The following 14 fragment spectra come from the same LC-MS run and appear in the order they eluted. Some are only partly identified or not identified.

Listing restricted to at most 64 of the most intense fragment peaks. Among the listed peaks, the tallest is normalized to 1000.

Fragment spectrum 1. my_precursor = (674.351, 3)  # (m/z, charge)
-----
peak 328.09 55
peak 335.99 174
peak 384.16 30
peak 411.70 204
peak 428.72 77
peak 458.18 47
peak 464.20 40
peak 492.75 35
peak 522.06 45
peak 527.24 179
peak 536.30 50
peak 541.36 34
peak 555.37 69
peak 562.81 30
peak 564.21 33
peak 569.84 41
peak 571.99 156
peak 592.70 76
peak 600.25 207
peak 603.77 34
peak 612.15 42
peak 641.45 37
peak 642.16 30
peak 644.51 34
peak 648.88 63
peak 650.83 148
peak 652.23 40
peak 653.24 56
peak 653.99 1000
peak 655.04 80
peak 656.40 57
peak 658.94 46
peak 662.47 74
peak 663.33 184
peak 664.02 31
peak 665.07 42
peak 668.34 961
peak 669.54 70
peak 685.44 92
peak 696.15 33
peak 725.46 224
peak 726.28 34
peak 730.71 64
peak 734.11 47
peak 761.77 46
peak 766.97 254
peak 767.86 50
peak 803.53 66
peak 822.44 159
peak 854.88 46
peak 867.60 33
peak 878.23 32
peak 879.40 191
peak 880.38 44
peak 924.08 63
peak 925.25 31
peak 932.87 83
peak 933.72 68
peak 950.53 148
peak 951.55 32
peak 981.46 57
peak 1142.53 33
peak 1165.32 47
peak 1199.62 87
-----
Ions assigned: 668.34 precursor-18^3, 725.46 y7, 600.25 b11^2, 411.70 y8^2, 879.40 y9, 527.24 b9-18^2, 335.99 b4^2, 822.44 y8, 571.99 b10^2, 950.53 y10, 1199.62 b11, 428.72 b6^2, 555.37 y5, 924.08 b18^2, 648.88 b12^2, 536.30 b9^2, 880.38 y9 13C, 492.75 b8^2, 726.28 y7 13C, 867.60 b17^2, 1142.53 b10, 951.55 y10 13C
Possible sequences:
1. [+229.1629]-RGP[+15.9949]NGEAGSAGPP[+15.9949]GPP[+15.9949]GLR: fair

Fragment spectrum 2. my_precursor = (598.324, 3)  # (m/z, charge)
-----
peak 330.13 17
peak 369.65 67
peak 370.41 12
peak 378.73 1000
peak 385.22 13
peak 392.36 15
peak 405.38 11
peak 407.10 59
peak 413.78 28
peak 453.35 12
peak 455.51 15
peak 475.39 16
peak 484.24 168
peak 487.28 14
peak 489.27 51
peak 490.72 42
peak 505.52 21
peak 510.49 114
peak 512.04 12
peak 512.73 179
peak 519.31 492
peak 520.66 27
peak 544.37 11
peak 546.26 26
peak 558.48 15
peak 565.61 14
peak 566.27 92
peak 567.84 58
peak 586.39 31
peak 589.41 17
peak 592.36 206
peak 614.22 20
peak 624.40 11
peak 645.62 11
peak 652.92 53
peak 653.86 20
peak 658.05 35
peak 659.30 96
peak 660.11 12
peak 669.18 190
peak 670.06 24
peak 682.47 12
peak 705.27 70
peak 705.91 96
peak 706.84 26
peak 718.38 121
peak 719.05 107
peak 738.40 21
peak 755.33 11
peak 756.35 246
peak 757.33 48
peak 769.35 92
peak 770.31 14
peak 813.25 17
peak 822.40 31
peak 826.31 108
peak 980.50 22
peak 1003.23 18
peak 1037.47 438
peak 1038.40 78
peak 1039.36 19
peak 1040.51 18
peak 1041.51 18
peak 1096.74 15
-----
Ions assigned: 378.73 y5^2, 519.31 b10^2, 1037.47 b10, 756.35 y5, 592.36 precursor-18^3, 512.73 y9^2, 484.24 y8^2, 510.49 b10-18^2, 826.31 b7, 659.30 y4, 769.35 b6, 1038.40 b10 13C, 407.10 y6^2, 652.92 b13^2, 489.27 y2, 757.33 y5 13C, 490.72 b9^2, 413.78 b7^2, 546.26 y3, 980.50 b9, 738.40 y5-18, 770.31 b6 13C, 660.11 y4 13C
Possible sequences:
1. [+229.1629]-GP[+15.9949]SGPQGPGGPP[+15.9949]GP[+15.9949]K[+229.1629]: tentative
2. [+229.1629]-GPSGP[+15.9949]QGPGGPP[+15.9949]GP[+15.9949]K[+229.1629]: speculative
The peaks do not settle the modification site.

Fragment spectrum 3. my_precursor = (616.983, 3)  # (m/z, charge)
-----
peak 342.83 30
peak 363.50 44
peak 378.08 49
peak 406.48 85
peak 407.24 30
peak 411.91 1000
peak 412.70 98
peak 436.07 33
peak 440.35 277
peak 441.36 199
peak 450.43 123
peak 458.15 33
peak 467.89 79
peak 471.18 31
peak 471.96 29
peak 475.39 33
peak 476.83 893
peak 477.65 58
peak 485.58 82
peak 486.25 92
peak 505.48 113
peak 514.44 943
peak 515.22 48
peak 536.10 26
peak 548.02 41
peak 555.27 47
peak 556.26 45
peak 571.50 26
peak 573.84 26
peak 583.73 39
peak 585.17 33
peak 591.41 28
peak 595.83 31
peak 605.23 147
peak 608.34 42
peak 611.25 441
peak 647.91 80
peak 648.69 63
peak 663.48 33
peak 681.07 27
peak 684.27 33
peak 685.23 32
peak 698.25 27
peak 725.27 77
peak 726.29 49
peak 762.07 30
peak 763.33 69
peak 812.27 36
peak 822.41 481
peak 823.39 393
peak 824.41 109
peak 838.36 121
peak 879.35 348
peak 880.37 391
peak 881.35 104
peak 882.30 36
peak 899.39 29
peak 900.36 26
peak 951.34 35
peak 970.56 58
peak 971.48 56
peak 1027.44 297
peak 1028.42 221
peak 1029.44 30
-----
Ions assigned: 411.91 y8^2, 514.44 b10^2, 476.83 b9-18^2, 822.41 y8, 611.25 precursor-18^3, 879.35 y9, 1027.44 b10, 440.35 y9^2, 1028.42 b10 13C, 450.43 b8^2, 838.36 b17^2, 505.48 b10-18^2, 485.58 b9^2, 647.91 y14^2 or b13^2, 725.27 y7, 812.27 b7, 684.27 b5, 458.15 y4, 899.39 b8
Possible sequences:
1. [+229.1629]-GPNGEAGSAGPP[+15.9949]GPP[+15.9949]GLR: speculative
2. [+229.1629]-GPNGEAGSAGPPGP[+15.9949]P[+15.9949]GLR: speculative
The peaks do not settle the modification site.

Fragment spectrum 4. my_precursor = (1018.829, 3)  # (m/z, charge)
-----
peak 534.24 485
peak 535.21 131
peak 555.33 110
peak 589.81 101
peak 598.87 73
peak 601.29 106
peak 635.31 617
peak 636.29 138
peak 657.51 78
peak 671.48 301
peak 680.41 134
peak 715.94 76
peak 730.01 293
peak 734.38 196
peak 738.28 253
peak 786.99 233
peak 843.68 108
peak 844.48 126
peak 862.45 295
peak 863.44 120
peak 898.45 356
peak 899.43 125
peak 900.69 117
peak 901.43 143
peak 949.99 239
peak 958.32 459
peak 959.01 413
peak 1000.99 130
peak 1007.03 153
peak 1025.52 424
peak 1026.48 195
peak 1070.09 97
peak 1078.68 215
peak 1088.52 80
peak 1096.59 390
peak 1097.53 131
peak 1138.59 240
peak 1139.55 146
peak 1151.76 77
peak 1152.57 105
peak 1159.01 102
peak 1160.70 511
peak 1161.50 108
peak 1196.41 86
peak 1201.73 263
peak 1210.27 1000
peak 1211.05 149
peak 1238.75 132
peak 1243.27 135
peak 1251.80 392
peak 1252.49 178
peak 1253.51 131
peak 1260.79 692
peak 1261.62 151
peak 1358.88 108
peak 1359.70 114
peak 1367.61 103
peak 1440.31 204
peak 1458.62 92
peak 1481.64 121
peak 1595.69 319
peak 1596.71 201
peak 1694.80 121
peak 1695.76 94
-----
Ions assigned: 1210.27 b19^2, 1260.79 b20^2, 635.31 y5, 1160.70 b18^2, 534.24 y4, 958.32 b15^2, 1025.52 y8, 1251.80 b20-18^2, 1096.59 b17^2, 898.45 b6, 1595.69 y13, 862.45 y7, 730.01 b11^2, 738.28 b5, 1138.59 y9, 786.99 b12^2, 1078.68 y18^2, 1440.31 b23^2, 1596.71 y13 13C, 734.38 y6, 1026.48 y8 13C, 1139.55 y9 13C, 636.29 y5 13C, 680.41 b10^2, 535.21 y4 13C, 899.43 b6 13C, 1694.80 y14, 1481.64 y12, 863.44 y7 13C, 1359.70 b10, 555.33 b8^2, 1358.88 b22^2, 601.29 b4, 1367.61 y11, 1159.01 y19^2, 1695.76 y14 13C, 1458.62 b11, 1196.41 b9, 1151.76 b18-18^2, 598.87 b9^2
Possible sequences:
1. [+229.1629]-QATAHC[+57.0215]PNSYVNNNDIYQVTPVYR picked at isotope +1: good

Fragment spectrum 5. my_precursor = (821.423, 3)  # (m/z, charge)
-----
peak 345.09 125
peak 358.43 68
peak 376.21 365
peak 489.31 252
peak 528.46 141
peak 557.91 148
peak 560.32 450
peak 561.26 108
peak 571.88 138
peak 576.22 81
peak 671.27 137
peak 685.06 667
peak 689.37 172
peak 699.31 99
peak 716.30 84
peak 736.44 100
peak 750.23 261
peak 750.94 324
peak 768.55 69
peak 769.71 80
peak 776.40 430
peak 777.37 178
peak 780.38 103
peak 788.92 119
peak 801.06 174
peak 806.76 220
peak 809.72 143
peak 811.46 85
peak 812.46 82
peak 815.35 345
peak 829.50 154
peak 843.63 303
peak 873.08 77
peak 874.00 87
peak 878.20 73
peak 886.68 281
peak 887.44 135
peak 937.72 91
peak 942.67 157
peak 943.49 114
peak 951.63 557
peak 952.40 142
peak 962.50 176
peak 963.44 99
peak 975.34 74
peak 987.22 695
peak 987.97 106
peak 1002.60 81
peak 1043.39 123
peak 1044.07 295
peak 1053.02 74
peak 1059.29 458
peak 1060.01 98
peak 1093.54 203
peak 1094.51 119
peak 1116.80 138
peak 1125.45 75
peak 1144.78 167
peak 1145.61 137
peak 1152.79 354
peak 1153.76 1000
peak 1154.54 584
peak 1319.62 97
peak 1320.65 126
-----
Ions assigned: 987.22 b16^2, 685.06 b11^2, 951.63 y15^2 or b15^2, 1059.29 y17^2, 560.32 y3, 776.40 y5, 376.21 y1, 815.35 precursor-18^3, 843.63 b13^2, 750.23 b12^2, 489.31 y2, 1093.54 y7, 777.37 y5 13C, 962.50 y6, 689.37 y4, 528.46 b8^2, 571.88 b9^2, 345.09 b1, 1043.39 b17^2, 1094.51 y7 13C, 561.26 y3 13C, 699.31 b4-17, 963.44 y6 13C, 1319.62 y9, 716.30 b4, 1125.45 b9-17
Possible sequences:
1. [+229.1629]-DNTRPGANSPEMWSEAIK[+229.1629] picked at isotope +1: good

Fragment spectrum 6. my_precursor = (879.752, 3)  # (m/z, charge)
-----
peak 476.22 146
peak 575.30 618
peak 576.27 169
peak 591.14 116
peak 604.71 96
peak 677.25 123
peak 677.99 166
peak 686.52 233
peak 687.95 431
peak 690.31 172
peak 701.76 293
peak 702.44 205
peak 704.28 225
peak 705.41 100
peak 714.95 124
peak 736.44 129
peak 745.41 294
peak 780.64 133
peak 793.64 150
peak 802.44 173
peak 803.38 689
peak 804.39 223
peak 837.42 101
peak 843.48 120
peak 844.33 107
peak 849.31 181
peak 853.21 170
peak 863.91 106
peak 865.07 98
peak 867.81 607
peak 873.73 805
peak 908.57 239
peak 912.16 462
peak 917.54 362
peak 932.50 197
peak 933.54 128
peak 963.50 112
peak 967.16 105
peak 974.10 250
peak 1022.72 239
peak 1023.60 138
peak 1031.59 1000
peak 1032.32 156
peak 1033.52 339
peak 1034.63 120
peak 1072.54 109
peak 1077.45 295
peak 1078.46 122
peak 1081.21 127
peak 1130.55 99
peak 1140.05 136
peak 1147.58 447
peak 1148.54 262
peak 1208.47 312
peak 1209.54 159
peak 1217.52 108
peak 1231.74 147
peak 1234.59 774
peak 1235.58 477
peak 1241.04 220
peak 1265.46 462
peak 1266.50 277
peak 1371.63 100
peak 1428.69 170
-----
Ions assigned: 1031.59 b16^2, 873.73 precursor-18^3, 1234.59 y11, 803.38 y7 or b5, 575.30 y5, 1235.58 y11 13C, 1265.46 b9, 1147.58 y10, 917.54 y16^2 or b14^2, 1033.52 y9, 1208.47 b8, 1077.45 b7, 745.41 b11^2, 701.76 b10^2, 1266.50 b9 13C, 1148.54 y10 13C, 974.10 b15^2, 908.57 b14-18^2 or y16-18^2, 686.52 y12^2, 704.28 b4, 932.50 y8, 802.44 b12^2, 690.31 y6, 1428.69 y13, 576.27 y5 13C, 1209.54 b8 13C, 1231.74 b20^2, 476.22 y4, 780.64 y14^2, 933.54 y8 13C, 1081.21 b17^2, 714.95 y13^2, 1078.46 b7 13C, 1034.63 y9 13C, 591.14 b3, 963.50 b6, 1217.52 y11-17, 967.16 y17^2, 837.42 y15^2, 705.41 b4 13C, 1371.63 y12, 1130.55 y10-17
Possible sequences:
1. [+229.1629]-NSC[+57.0215]IVC[+57.0215]NMGHSNTEIDVTSLR picked at isotope +1: good

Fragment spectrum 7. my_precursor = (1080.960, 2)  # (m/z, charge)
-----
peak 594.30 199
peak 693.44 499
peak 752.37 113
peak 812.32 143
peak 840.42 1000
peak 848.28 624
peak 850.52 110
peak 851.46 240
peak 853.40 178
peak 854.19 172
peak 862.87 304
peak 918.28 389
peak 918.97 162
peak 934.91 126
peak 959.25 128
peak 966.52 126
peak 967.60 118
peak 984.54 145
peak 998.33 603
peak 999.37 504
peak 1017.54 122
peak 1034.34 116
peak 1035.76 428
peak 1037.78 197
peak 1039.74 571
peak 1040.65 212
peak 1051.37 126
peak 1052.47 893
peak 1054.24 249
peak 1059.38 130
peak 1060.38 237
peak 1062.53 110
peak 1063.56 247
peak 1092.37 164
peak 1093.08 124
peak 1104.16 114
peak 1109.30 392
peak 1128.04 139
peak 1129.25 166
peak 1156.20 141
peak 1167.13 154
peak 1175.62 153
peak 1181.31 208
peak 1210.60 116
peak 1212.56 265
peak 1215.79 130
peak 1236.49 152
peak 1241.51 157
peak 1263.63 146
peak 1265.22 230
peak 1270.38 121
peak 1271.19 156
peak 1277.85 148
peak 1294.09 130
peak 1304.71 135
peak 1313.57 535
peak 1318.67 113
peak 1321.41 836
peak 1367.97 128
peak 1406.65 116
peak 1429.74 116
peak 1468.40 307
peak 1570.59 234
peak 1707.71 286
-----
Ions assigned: 840.42 b6, 1052.47 b8, 1321.41 y10, 848.28 y6, 998.33 b15^2, 1313.57 b10, 693.44 b5, 1109.30 y8, 918.28 b14^2, 1468.40 y11, 1707.71 b13, 1212.56 b9, 1570.59 b12, 594.30 b4, 1092.37 y8-17, 812.32 a6
Possible sequences:
1. [+229.1629]-GYSGVFPDC[+57.0215]TPC[+57.0215]HQC[+57.0215]F: firm

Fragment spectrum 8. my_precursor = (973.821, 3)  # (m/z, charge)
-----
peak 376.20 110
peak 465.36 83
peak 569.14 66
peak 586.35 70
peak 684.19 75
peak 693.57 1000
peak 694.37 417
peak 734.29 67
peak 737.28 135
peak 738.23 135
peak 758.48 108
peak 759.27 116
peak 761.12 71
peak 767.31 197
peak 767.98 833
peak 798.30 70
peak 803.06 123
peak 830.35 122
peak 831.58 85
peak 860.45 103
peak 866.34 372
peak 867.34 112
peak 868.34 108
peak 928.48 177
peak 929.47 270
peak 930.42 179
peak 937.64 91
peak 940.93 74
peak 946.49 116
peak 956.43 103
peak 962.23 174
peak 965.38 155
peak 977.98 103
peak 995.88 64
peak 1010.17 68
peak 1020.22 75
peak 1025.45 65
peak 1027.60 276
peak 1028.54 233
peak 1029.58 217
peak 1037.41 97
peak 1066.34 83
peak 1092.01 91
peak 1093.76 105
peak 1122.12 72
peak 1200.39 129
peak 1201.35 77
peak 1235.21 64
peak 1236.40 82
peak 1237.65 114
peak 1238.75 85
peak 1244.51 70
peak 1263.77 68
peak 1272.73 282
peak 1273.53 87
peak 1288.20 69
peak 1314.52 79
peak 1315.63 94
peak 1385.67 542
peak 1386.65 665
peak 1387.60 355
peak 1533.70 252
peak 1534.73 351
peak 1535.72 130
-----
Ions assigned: 693.57 b11^2, 1386.65 b11, 866.34 y5, 1387.60 b11 13C, 1272.73 b22^2, 1027.60 b18^2, 929.47 b6, 1533.70 y12, 767.31 y12^2, 930.42 b6 13C, 928.48 b16^2, 965.38 y6, 737.28 y4, 803.06 y13^2, 830.35 b5, 946.49 y16^2, 867.34 y5 13C, 376.20 y1, 758.48 y12-18^2, 977.98 b17^2, 860.45 y14^2, 1315.63 b10, 1092.01 b19^2, 465.36 b6^2, 1236.40 y9, 586.35 b3, 995.88 y17^2
Possible sequences:
1. [+229.1629]-C[+57.0215]PVMLVVGDN[+0.9840]APAEDGVVEC[+57.0215]NSK[+229.1629]: good

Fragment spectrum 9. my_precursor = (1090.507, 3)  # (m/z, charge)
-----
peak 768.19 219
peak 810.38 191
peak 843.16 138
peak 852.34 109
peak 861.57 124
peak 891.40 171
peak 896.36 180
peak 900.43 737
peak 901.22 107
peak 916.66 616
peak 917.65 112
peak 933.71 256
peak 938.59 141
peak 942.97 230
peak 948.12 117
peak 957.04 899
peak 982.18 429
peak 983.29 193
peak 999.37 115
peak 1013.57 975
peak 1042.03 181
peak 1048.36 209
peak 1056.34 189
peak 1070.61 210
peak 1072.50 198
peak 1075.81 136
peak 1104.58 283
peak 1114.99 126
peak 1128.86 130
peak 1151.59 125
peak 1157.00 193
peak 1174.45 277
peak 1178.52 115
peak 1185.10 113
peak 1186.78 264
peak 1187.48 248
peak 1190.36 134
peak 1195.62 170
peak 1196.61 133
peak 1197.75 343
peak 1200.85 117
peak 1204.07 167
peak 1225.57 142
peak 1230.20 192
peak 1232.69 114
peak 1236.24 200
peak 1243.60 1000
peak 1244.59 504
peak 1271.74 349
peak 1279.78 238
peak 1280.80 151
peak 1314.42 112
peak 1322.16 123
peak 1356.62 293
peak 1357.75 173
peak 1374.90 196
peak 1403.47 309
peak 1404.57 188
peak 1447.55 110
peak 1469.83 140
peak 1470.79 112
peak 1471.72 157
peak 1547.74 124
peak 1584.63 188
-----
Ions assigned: 1243.60 y9, 1013.57 b15^2, 957.04 b14^2, 900.43 b13^2, 1271.74 b20-18^2, 1403.47 b9, 1356.62 y10, 1174.45 b7, 933.71 y15^2, 1187.48 y19^2, 1157.00 b18-18^2, 1230.20 b19^2, 810.38 y5, 1404.57 b9 13C, 1042.03 b16^2, 896.36 b5, 1357.75 y10 13C, 891.40 b13-18^2, 1225.57 y9-18, 938.59 y6, 1469.83 y11, 861.57 y13^2, 1322.16 b21-18^2, 1447.55 b23^2
Possible sequences:
1. [+229.1629]-VEC[+57.0215]YDYDNDGSHDLIGTFQTTMTK[+229.1629] picked at isotope +1: fair
2. [+229.1629]-VEC[+57.0215]YDYDN[+0.9840]DGSHDLIGTFQTTMTK[+229.1629]: speculative
The 1 Da shift has two readings: isotope or deamidation.

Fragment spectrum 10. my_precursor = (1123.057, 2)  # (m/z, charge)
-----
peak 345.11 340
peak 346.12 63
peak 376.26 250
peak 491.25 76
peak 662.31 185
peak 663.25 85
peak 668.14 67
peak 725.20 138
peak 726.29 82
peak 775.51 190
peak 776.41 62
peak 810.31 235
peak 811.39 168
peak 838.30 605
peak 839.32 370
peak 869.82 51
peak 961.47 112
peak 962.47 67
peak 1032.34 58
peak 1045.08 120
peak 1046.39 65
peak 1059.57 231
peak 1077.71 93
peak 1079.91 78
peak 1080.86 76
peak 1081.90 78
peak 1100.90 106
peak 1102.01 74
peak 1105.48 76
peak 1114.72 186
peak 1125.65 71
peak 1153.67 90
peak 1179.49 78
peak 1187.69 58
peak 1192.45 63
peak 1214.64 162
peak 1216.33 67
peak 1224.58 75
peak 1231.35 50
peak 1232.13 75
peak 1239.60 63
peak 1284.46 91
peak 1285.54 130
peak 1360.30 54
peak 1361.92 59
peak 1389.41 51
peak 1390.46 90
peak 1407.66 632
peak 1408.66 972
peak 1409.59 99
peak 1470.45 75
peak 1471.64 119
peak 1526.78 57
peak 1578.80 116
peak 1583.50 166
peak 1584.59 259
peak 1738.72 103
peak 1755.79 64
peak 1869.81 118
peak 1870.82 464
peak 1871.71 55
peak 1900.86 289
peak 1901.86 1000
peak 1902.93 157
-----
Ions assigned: 1407.66 y10, 838.30 b5, 839.32 b5 13C, 345.11 b1, 1900.86 y14, 376.26 y1, 810.31 a5, 775.51 y5, 662.31 y4, 725.20 b4, 1869.81 b14, 961.47 y6, 1284.46 b9, 663.25 y4 13C, 726.29 b4 13C, 668.14 b3, 962.47 y6 13C, 776.41 y5 13C
Possible sequences:
1. [+229.1629]-N[+0.9840]YC[+57.0215]GLPGEYWLGNDK[+229.1629]: firm

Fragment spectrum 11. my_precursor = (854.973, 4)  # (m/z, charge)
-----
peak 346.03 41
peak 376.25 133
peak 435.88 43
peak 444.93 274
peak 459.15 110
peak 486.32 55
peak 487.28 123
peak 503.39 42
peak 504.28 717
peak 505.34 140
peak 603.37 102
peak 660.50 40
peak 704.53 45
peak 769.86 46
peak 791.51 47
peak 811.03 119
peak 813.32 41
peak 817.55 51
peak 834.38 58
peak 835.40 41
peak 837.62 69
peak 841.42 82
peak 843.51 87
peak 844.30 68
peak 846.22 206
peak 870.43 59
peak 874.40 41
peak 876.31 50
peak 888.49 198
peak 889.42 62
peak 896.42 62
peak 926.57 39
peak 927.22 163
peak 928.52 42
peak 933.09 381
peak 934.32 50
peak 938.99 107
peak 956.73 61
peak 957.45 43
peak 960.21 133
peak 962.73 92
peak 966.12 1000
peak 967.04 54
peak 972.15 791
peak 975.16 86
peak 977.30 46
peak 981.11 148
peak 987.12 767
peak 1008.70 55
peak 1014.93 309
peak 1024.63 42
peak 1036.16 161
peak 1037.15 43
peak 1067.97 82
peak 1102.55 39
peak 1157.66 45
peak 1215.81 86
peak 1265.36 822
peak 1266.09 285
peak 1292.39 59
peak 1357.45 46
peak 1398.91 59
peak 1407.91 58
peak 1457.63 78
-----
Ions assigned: 1265.36 b23^2, 972.15 b27^3 or b18-17^2, 987.12 y25^3, 504.28 y2, 1014.93 b28^3, 444.93 y6^2, 888.49 y6, 1036.16 b19-18^2, 505.34 y2 13C, 376.25 y1, 487.28 y2-17, 811.03 b22^3, 459.15 b4, 938.99 b26^3, 603.37 y3, 1215.81 b22^2 or y9, 1067.97 y27^3, 841.42 y21^3, 889.42 y6 13C, 896.42 b8, 1407.91 b26^2, 486.32 y2-18, 791.51 y5, 704.53 y4, 346.03 b3, 1102.55 y8
Possible sequences:
1. TDELPQLVTLPHPNLHGPEILDVPSTVQK[+229.1629]: firm

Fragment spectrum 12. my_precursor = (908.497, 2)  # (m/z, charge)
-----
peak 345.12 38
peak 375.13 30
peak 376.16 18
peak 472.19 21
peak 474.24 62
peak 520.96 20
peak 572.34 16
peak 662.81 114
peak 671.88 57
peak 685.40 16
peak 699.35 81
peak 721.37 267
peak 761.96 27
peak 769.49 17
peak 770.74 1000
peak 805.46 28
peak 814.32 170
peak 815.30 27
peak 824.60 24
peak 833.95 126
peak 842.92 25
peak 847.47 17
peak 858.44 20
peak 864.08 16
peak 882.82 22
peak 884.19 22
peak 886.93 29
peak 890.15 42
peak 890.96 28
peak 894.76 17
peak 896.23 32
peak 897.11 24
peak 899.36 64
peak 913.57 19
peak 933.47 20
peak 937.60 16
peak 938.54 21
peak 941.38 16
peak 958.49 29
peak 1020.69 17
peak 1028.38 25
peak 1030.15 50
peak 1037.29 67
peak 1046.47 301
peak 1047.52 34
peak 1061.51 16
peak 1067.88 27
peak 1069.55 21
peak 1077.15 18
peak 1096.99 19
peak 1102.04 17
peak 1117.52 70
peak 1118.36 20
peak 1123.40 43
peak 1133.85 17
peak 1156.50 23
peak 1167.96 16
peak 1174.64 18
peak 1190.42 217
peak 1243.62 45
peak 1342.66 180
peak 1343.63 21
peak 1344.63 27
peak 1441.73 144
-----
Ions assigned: 1046.47 y11, 1342.66 b11, 1441.73 b12, 699.35 b4, 1117.52 y12, 899.36 precursor-18^2, 474.24 y5, 1243.62 b10, 1047.52 y11 13C, 375.13 y4, 1344.63 y14, 1028.38 y11-18, 1156.50 b9, 472.19 b2, 1343.63 b11 13C, 1069.55 b8, 1118.36 y12 13C
Possible sequences:
1. [+229.1629]-EINLAPDSSSVVVSGL: firm

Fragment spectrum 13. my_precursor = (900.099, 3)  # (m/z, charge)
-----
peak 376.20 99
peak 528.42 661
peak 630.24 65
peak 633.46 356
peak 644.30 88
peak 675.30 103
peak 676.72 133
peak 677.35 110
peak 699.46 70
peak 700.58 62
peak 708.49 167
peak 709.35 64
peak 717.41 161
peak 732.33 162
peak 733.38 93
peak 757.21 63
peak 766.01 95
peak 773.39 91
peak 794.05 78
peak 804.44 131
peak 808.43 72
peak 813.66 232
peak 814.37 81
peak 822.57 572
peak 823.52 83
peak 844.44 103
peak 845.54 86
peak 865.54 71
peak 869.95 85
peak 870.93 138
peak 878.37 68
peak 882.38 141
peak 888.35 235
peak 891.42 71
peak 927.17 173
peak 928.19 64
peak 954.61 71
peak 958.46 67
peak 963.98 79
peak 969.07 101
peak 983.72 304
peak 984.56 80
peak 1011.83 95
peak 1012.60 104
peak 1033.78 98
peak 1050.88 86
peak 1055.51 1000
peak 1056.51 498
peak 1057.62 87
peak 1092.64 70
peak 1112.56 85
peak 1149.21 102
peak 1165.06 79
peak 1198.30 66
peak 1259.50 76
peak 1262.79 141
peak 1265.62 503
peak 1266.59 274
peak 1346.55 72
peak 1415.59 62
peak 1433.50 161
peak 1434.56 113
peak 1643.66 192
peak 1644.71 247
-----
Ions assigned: 1055.51 y9, 528.42 y9^2, 822.57 b14^2, 1265.62 y11, 1056.51 y9 13C, 633.46 y11^2, 1266.59 y11 13C, 1643.66 b14, 708.49 b12-18^2, 717.41 b12^2, 1433.50 b12, 1262.79 b22^2, 870.93 b15^2, 676.72 y12^2, 1434.56 b12 13C, 844.44 y7, 1149.21 b20^2, 766.01 b13^2, 773.39 y6, 644.30 y5, 1112.56 b9, 794.05 y14^2, 1259.50 b10, 1346.55 b11, 954.61 b17-18^2, 1092.64 b19^2, 958.46 y8, 630.24 b10^2, 1415.59 b12-18
Possible sequences:
1. DNHPLQFMEFSSPIPNAEELNIR: firm

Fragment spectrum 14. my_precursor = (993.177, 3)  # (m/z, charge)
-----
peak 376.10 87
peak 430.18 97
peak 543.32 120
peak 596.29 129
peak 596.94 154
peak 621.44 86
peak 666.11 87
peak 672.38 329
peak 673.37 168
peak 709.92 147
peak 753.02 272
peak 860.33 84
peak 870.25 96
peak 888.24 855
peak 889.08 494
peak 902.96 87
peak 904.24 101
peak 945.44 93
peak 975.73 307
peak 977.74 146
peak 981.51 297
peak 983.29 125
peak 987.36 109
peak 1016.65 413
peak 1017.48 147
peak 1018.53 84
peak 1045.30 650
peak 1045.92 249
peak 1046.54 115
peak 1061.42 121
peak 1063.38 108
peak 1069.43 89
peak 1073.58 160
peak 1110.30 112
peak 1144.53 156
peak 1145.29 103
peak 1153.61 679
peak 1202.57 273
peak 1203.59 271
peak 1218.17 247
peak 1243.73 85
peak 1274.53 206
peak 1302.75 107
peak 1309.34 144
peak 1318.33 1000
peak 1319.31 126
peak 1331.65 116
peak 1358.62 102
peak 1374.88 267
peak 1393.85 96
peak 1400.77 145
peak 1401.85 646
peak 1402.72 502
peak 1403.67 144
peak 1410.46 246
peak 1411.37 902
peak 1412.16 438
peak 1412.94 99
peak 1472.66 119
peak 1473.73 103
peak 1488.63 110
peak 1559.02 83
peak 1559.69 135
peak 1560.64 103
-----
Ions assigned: none made
Possible sequences: no confident match

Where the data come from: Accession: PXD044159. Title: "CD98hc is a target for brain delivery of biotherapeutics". Sample origin: Homo sapiens. Digestion protease: trypsin. Tandem mass spectra were obtained on Orbitrap Fusion by means of CID fragmentation. Fragments were measured at unit resolution, so match them within 0.5 m/z.